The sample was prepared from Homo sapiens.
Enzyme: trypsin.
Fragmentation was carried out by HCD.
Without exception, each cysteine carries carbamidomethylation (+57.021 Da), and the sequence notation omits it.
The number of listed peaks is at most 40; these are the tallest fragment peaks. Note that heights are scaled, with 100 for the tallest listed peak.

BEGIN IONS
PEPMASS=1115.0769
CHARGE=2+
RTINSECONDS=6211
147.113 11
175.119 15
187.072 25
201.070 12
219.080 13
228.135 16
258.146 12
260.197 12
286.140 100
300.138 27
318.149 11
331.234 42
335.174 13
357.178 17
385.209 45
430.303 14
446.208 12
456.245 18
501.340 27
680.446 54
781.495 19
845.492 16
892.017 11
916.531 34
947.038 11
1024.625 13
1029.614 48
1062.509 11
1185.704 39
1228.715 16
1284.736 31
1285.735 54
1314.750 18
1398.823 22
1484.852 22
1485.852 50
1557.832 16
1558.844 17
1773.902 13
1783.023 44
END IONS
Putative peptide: DAVVASEDQEGVIANMVAVALK (0.99)
Elemental formula: C95H161N25O34S
Theoretical neutral mass: 2228.1358 Da
Precursor mass error: +1.5 ppm
Taxon: Homo sapiens
Measured neutral mass: 2228.139 Da
Marked peaks: y1 (147.113), b2 (187.072), a3 (258.146), y2 (260.197), b3 (286.140), y3 (331.234), b4 (385.209), y4 (430.303), b5 (456.245), y5 (501.340), y8 (845.492), y9 (916.531), y10 (1029.614), y12 (1185.704), y13 (1314.750), y15 (1557.832), y15 13C (1558.844), y17 (1773.902)